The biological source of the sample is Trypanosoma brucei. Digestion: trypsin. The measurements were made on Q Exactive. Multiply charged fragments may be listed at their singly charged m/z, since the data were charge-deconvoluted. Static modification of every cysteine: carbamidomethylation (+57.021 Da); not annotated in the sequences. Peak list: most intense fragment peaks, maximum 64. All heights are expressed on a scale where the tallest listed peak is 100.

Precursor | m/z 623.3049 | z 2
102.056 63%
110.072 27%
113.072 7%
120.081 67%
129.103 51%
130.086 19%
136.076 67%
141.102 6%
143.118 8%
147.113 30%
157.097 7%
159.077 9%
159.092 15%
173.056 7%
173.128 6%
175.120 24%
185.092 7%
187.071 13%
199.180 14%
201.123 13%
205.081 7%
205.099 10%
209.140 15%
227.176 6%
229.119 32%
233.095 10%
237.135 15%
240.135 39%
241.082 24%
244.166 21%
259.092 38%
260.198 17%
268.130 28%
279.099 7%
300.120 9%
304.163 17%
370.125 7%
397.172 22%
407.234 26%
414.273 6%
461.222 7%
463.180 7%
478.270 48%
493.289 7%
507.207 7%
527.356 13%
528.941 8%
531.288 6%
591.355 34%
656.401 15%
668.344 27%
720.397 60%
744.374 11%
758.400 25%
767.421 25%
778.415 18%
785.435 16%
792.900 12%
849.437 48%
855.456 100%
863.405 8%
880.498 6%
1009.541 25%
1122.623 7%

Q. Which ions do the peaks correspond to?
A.
147.113: y(1) +K
260.198: y(2) +L
407.234: y(3) +M[Oxidation]
478.270: y(4) +A
591.355: y(5) +L
720.397: y(6) +E
849.437: y(7) +E
268.130: b(3) +[Gln->pyro-Glu]-QGV
397.172: b(4) +E
129.103: y(1)-H2O
130.086: y(1)-NH3
414.273: y(4)-CH4SO
527.356: y(5)-CH4SO
656.401: y(6)-CH4SO
240.135: a(3)
102.056: imm E

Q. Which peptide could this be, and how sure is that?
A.
1) [Gln->pyro-Glu]-QGVEEELAM[Oxidation]LK: 0.99

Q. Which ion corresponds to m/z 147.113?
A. The ion observed at m/z 147.113 is y(1). It represents the last residue (K), charge 1+.

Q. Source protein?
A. 73 kDa paraflagellar rod protein (PFRC, Q26789), residues 487 to 497.

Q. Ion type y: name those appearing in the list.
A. y1, y2, y3, y4, y5, y6 and y7.

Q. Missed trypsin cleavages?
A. It has none.